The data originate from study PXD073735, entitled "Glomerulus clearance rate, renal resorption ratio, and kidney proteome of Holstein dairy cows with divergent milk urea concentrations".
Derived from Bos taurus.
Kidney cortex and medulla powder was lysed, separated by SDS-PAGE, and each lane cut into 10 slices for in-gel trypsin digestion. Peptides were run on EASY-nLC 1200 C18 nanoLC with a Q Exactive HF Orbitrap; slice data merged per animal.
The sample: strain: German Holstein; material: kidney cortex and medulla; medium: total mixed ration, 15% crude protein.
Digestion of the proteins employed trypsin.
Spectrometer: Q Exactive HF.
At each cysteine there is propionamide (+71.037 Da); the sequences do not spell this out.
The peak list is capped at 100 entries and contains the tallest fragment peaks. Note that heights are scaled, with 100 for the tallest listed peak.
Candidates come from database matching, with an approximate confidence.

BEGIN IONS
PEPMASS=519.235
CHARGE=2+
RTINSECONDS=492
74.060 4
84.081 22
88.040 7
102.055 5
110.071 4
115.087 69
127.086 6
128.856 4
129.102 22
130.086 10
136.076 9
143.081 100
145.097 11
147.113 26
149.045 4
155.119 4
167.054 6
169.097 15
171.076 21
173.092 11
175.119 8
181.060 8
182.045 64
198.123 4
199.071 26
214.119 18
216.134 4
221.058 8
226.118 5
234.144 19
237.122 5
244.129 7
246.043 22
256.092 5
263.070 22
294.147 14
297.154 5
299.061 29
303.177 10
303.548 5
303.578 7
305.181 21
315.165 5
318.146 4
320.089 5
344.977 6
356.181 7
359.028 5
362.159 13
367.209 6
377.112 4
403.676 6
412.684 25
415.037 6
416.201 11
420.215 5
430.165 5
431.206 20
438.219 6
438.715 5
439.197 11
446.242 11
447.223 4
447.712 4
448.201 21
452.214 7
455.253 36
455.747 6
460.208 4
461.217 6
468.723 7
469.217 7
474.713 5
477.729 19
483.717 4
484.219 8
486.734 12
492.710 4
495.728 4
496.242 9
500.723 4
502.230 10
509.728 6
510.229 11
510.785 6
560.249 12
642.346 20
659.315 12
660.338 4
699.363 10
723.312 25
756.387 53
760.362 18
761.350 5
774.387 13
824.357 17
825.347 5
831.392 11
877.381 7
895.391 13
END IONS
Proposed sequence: AAATYEHM(+15.99)K [90%]
Matched intensity: 45%
Cleavages seen: 8 of 8
Protein: Dehydrogenase/reductase SDR family member 11 (DHRS11, Q3ZBV9)
Protein positions: 212-220
Species: Bos taurus
Neutral mass: 1036.455 Da
Fragment ions: 147.113 (y1), 294.147 (y2), 431.206 (y3), 560.249 (y4), 723.312 (y5), 362.159 (y5^2+), 824.357 (y6), 412.684 (y6^2+), 895.391 (y7), 448.201 (y7^2+), 483.717 (y8^2+), 143.081 (b2), 214.119 (b3), 315.165 (b4), 129.102 (y1-H2O), 130.086 (y1-NH3), 367.209 (y3-CH4SO), 659.315 (y5-CH4SO), 760.362 (y6-CH4SO), 403.676 (y6-H2O^2+), 831.392 (y7-CH4SO), 877.381 (y7-H2O), 416.201 (y7-CH4SO^2+), 439.197 (y7-H2O^2+), 474.713 (y8-H2O^2+), 297.154 (b4-H2O), 115.087 (a2), 510.229 (parent-H2O^2+), 226.118 (int. AAT-H2O), 244.129 (int. AAT), 74.060 (immonium T), 84.081 (immonium K-NH3), 102.055 (immonium E), 110.071 (immonium H), 136.076 (immonium Y)